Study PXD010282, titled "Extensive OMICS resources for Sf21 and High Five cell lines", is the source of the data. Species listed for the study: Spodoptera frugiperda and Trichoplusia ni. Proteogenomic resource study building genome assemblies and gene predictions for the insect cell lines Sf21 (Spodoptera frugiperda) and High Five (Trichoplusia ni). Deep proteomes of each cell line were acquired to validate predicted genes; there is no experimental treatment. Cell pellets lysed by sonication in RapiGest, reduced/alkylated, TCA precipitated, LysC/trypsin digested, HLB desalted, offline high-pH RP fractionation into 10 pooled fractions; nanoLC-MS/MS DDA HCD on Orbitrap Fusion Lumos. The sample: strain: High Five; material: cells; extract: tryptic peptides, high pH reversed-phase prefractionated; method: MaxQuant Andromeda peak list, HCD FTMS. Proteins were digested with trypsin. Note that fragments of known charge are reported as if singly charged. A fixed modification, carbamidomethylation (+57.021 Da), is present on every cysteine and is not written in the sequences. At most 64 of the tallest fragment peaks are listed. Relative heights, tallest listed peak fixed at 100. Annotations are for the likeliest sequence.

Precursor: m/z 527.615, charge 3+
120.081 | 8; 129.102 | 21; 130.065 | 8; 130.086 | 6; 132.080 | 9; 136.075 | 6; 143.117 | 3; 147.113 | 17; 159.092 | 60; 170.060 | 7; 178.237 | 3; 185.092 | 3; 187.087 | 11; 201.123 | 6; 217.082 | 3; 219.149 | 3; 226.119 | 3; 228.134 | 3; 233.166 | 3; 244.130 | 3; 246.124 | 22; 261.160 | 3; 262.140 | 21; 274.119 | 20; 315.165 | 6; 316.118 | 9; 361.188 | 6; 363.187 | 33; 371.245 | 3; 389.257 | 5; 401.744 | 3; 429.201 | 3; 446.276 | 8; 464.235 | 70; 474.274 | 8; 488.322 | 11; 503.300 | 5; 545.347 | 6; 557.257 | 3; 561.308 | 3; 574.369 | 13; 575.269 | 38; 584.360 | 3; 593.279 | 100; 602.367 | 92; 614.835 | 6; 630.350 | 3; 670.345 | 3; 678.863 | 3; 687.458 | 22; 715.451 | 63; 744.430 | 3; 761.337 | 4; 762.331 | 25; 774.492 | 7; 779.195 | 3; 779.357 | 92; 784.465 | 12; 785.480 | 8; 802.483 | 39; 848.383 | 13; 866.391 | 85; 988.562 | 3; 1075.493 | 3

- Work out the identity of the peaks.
  y1 +K (147.11); y2 +D (262.14); y3 +T (363.19); y4 +T (464.24); y5 +E (593.28); y6 +W (779.36); y7 +S (866.39); b3 +KLF (389.26); b4 +V (488.32); b5 +G (545.35); b6 +G (602.37); b7 +L (715.45); b8 +S (802.48); b8^2+ (401.74); b9 +W (988.56); y1-18 (129.10); y1-17 (130.09); y2-18 (244.13); y5-18 (575.27); y6-17 (762.33); y7-18 (848.38); b3-18 (371.25); b6-18 (584.36); b8-18 (784.47); a6 (574.37); a7 (687.46); a8 (774.49); LS internal (201.12); TD internal (217.08); GGL internal (228.13); LF-28 internal (233.17); SW-28 internal (246.12); LF internal (261.16); SW internal (274.12); GGLS internal (315.17); FVGG internal (361.19); imm F (120.08); imm W (159.09)

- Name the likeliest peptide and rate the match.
  KLFVGGLSWETTDK
Certainty: very strong, 99%

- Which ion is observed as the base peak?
  The signal at m/z 593.279 corresponds to y5, namely the last 5 residues (ETTDK), charge 1+.

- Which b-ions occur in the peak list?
  b3, b4, b5, b6, b7, b8 and b9.